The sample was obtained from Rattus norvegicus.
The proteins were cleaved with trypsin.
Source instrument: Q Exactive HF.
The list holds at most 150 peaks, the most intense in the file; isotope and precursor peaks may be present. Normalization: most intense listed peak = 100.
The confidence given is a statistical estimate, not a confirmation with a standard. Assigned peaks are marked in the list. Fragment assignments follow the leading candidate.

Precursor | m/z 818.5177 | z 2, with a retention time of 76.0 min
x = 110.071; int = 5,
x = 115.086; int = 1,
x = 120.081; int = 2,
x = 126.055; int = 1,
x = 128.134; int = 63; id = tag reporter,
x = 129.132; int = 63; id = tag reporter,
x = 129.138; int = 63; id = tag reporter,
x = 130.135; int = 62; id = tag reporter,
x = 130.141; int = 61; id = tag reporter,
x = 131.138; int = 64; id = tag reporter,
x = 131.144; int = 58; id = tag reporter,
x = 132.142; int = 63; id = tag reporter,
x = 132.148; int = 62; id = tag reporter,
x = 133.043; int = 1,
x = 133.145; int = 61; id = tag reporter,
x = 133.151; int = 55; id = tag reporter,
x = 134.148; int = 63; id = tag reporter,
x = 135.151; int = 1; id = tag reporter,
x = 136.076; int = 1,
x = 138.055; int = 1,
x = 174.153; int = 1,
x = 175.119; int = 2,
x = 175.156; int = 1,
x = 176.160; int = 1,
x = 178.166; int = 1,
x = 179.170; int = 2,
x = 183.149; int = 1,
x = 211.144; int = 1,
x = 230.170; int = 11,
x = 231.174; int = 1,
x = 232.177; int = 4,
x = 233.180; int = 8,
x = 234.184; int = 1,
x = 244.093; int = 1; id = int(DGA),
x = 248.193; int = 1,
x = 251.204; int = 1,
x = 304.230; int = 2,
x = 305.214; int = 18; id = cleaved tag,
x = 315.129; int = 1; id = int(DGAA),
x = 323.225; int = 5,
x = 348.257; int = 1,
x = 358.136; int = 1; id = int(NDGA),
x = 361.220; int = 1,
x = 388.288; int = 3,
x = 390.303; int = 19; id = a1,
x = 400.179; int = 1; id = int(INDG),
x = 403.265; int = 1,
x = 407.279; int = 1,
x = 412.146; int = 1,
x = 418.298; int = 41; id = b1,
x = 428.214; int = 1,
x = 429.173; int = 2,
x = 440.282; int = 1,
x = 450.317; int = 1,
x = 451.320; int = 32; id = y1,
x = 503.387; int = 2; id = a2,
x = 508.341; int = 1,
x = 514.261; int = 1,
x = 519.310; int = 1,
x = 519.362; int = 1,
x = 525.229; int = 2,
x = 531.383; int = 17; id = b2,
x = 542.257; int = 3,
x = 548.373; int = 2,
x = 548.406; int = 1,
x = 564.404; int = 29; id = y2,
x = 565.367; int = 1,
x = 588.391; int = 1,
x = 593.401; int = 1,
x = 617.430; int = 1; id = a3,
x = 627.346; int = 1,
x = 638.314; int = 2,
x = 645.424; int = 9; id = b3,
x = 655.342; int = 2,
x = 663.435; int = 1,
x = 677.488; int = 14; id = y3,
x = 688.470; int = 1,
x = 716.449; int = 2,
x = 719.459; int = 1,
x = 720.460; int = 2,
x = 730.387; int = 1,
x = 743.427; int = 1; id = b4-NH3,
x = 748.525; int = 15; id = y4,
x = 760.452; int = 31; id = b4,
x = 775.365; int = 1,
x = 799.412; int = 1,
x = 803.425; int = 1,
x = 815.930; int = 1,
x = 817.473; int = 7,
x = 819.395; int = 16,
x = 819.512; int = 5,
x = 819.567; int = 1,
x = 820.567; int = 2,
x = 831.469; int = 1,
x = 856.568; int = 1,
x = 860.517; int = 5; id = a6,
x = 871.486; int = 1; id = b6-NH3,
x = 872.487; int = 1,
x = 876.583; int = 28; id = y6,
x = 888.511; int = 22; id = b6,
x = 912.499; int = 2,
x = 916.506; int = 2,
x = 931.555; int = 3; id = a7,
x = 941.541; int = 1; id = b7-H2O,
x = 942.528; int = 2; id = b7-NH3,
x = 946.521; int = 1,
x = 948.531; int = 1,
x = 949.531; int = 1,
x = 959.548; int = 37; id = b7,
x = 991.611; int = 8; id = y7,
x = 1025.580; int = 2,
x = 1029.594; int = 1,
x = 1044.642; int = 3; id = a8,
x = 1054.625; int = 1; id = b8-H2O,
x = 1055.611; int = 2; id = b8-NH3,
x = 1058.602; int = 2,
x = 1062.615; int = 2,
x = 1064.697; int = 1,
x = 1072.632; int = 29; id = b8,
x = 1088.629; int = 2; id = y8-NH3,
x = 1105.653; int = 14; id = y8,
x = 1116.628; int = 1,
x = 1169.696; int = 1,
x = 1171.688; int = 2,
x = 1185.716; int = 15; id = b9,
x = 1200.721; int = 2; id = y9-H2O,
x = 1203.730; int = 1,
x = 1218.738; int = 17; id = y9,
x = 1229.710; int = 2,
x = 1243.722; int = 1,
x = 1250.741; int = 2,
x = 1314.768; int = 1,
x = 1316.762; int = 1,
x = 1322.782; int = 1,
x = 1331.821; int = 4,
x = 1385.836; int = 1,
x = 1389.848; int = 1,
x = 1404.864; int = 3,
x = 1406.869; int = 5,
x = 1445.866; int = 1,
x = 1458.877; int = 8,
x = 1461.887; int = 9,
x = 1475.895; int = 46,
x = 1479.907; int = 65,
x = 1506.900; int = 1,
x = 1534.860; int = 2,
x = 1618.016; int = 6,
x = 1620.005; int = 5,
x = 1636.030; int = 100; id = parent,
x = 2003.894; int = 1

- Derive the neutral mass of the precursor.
  First m/z − 1.00728, then × 2: 1635.021 Da.

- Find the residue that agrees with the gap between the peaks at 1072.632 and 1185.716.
  Here the gap is 113.084, a match for leucine or isoleucine (L/I) with its residue mass of 113.084.

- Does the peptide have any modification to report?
  Yes (a TMTpro tag on the N-terminus and a TMTpro tag on K10).

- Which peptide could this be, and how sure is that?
  [+304.2071]-IINDGAAILK[+304.2071]
Assignment confidence: confident, 99%